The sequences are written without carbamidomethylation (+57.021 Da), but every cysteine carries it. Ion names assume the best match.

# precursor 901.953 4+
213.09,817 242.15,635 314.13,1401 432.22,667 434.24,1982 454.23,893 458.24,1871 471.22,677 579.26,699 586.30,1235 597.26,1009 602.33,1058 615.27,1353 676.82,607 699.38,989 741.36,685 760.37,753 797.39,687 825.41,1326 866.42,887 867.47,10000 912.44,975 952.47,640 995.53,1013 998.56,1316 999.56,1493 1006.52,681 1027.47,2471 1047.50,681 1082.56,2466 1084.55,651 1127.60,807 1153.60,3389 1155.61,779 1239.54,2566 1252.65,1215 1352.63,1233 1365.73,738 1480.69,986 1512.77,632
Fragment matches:
- y(4), 458.24
- y(5) +Q, 586.30
- y(6) +L, 699.38
- y(8) +PA, 867.47
- y(8)++, 434.24
- y(9) +Q, 995.53
- y(10) +S, 1082.56
- y(11) +A, 1153.60
- y(12) +V, 1252.65
- y(13) +L, 1365.73
- y(14) +M(ox), 1512.77
- y(19)++, 1006.52
- b(5), 471.22
- b(7) +GS, 615.27
- b(9) +PL, 825.41
- b(10) +S, 912.44
- b(11) +D, 1027.47
- b(13) +PD, 1239.54
- b(14) +I, 1352.63
- b(15) +Q, 1480.69
- b(7)-H2O, 597.26
- internal DP, 213.09
- internal IQ, 242.15
- internal PDIQ, 454.23
Ranked matches:
1. TSGPQGSPLSDPDIQITGNNIM(ox)LVASQPALQGPER (0.99)
Mods: oxidation on M22
Theoretical neutral mass: 3603.7839 Da
Matched intensity: 75%
Bonds covered: 19 of 34
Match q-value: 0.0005
Protein's organism: Rattus norvegicus
Observed mass: 3603.783 Da
Specificity: one end was not made by the enzyme
Stretches of unproven order: T1-Q5, G6-S7, P8-L9, P12-D13, T17-I21, P28-A29, G32-R35

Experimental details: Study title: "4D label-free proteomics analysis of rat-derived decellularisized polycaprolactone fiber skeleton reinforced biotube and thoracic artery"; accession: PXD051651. The sample originates from Rattus norvegicus. Conditions of this sample: material: decellularized polycaprolactone fiber reinforced biotube. Proteolysis: trypsin. The instrument was Orbitrap Fusion, and the fragmentation method was HCD.